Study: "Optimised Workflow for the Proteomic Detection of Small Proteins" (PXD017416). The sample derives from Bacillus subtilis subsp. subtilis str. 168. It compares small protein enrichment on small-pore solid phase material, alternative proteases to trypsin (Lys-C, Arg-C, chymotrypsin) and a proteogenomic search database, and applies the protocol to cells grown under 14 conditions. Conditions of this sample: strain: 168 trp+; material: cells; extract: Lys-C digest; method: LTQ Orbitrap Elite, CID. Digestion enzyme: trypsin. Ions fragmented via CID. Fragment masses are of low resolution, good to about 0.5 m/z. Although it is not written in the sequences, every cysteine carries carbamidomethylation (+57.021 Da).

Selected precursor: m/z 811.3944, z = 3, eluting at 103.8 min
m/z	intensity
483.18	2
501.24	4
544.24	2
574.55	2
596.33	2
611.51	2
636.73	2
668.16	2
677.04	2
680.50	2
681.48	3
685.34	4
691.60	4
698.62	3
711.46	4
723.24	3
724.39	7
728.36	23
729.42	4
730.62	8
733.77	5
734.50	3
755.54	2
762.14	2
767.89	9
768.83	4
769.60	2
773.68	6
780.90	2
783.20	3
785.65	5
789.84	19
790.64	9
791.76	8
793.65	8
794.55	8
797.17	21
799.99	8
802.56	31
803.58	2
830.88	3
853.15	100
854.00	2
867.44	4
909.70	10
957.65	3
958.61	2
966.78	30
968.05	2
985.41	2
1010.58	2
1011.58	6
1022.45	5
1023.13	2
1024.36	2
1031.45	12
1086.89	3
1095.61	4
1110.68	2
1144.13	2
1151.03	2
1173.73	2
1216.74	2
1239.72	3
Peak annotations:
mz,ion
802.56,y14²⁺
853.15,y15²⁺ +T
909.70,y16²⁺ +I
966.78,y17²⁺ +N
1031.45,y18²⁺ +E
730.62,y19³⁺ +Q
501.24,b4
728.36,b6 +NI
729.42,b6 iso1
Putative peptide: (+43.01)-AEQENITPQEYVDRAAADIQK
Est. probability: 0.35
Precursor neutral mass: 2431.161 Da